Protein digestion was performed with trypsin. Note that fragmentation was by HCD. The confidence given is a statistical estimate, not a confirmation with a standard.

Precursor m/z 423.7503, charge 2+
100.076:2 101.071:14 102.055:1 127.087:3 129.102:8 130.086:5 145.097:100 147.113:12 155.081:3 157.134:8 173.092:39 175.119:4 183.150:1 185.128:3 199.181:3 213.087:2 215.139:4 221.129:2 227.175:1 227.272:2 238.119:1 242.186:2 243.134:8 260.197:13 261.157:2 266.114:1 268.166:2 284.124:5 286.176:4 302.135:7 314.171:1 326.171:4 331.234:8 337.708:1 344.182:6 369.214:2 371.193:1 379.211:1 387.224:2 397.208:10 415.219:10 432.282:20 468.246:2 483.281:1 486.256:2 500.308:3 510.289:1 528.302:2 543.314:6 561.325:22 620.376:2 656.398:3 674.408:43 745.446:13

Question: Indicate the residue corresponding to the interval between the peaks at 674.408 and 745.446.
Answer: The gap amounts to 71.038; the matching residue is alanine (A) at residue mass 71.037.

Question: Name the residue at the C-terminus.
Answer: Lysine (K).

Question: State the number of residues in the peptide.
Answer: The peptide has 8 residues.

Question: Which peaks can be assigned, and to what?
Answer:
* 147.113 = y1 +K
* 260.197 = y2 +L
* 331.234 = y3 +A
* 432.282 = y4 +T
* 561.325 = y5 +E
* 674.408 = y6 +L
* 337.708 = y6²⁺
* 745.446 = y7 +A
* 173.092 = b2 +TA
* 286.176 = b3 +L
* 415.219 = b4 +E
* 129.102 = y1-H2O
* 130.086 = y1-NH3
* 242.186 = y2-H2O
* 543.314 = y5-H2O
* 656.398 = y6-H2O
* 155.081 = b2-H2O
* 268.166 = b3-H2O
* 397.208 = b4-H2O
* 145.097 = a2
* 387.224 = a4
* 157.134 = internal AL-CO
* 185.128 = internal AL
* 215.139 = internal LE-CO
* 243.134 = internal LE
* 284.124 = internal ETA-H2O
* 302.135 = internal ETA
* 314.171 = internal ALE
* 326.171 = internal LET-H2O
* 344.182 = internal LET
* 102.055 = immonium E

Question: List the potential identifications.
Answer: TALETALK (0.99)

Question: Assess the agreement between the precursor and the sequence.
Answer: Against the calculated m/z of 423.7502, the error is +0.3 ppm.